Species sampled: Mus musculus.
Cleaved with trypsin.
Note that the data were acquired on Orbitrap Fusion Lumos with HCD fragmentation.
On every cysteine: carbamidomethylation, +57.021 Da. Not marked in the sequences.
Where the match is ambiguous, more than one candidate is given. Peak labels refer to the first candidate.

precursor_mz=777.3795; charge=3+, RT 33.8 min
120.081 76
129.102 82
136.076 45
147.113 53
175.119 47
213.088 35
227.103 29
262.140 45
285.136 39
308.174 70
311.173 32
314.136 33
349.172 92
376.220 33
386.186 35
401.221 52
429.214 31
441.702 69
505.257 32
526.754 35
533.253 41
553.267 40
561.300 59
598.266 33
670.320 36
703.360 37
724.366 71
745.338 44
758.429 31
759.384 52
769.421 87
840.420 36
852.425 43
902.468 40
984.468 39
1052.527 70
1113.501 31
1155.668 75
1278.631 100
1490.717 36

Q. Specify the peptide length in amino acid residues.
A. Peptide length = 20 residues.

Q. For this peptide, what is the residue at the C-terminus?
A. K, lysine.

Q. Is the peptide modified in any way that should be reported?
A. No modifications to list.

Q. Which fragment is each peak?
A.
y1 +K 147.113
y3 +TQ 376.220
y5 +GQ 561.300
y6 +Y 724.366
y7 +Q 852.425
y9 +SL 1052.527
y11 +PE 1278.631
y13 +PD 1490.717
b3 +VAH 308.174
b6 +FTF 703.360
b7 +H 840.420
b9 2+ +PD 526.754
y1-H2O 129.102
internal PES 314.136
internal HFT 386.186
internal HFTF 533.253
Imm-F 120.081
Imm-Y 136.076

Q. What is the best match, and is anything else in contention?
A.
1) VAHFTFHPDPESLQYGQTQK (almost certain)

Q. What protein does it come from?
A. 2-oxoisovalerate dehydrogenase subunit beta, mitochondrial (Bckdhb, Q6P3A8), residues 49 to 68.